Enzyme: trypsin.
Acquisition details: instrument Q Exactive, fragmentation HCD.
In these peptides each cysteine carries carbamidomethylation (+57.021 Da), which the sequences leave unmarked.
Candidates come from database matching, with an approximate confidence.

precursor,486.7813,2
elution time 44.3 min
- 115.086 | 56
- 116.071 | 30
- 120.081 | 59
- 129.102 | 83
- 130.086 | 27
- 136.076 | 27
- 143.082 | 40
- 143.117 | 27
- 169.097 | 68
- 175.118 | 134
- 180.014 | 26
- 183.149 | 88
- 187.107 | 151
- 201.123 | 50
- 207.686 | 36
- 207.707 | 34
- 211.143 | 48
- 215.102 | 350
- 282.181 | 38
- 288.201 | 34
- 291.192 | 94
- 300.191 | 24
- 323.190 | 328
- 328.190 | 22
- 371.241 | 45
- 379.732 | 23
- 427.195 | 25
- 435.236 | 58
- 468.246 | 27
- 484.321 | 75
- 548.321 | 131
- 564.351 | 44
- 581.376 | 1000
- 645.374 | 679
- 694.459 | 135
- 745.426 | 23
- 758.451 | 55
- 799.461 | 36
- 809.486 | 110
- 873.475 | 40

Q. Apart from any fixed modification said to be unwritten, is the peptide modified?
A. Yes, the peptide is modified: oxidation on M6.

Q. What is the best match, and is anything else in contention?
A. VDIPLM[Oxidation]LR
Confidence: very strong, 99%
Lower-ranked matches: none close

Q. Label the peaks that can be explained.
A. 175.118 y1 +R | 288.201 y2 +L | 435.236 y3 +M[Oxidation] | 548.321 y4 +L | 645.374 y5 +P | 323.190 y5²⁺ | 758.451 y6 +I | 379.732 y6²⁺ | 873.475 y7 +D | 215.102 b2 +VD | 371.241 y3-CH4SO | 484.321 y4-CH4SO | 581.376 y5-CH4SO | 291.192 y5-CH4SO²⁺ | 694.459 y6-CH4SO | 809.486 y7-CH4SO | 187.107 a2 | 300.191 a3 | 183.149 internal IP-CO | 211.143 internal IP

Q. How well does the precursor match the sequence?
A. The calculated m/z is 486.7810, so the error is +0.7 ppm.